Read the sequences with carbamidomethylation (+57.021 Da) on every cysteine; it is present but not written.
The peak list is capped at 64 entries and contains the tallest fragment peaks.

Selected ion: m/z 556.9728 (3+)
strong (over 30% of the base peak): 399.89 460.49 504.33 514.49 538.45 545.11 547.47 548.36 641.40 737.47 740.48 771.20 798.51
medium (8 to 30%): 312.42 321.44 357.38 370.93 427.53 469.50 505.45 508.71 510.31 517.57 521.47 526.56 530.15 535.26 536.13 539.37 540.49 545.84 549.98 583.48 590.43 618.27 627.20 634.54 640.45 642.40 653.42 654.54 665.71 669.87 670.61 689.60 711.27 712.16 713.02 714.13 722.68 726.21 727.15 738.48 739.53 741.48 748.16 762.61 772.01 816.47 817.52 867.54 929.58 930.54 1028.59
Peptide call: KPNDVVYIVHSLER
Probability correct: 99%
Chemical formula: C75H121N21O22; Monoisotopic mass: 1667.8995 Da; Precursor mass error: -1.8 ppm; Bonds covered: 9 of 13; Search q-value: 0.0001
Identified fragments: y(4)+ = 504.33; y(5)+ = 641.40; y(6)+ = 740.48; y(6)++ = 370.93; y(7)++ = 427.53; y(11)++ = 665.71; y(12)++ = 722.68; y(13)++ = 771.20; y(13)+++ = 514.49; b(6)+ = 653.42; b(7)+ = 816.47; b(8)+ = 929.58; b(9)+ = 1028.59; b(10)++ = 583.48; b(13)++ = 748.16; b(7)-H2O+ = 798.51; b(7)-H2O++ or y(10)-H2O+++ = 399.89; y(4)+ isotope = 505.45; y(5)+ isotope = 642.40; y(6)+ isotope = 741.48; b(7)+ isotope = 817.52; b(8)+ isotope = 930.54

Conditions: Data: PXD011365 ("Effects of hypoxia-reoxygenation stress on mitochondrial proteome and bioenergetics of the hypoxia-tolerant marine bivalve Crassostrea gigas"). This sample is of Magallana gigas origin. Recorded for this sample: material: gill mitochondria; extract: phosphoprotein-enriched mitochondrial proteins. Proteolysis was carried out with trypsin. Fragment masses are of low resolution, good to about 0.5 m/z.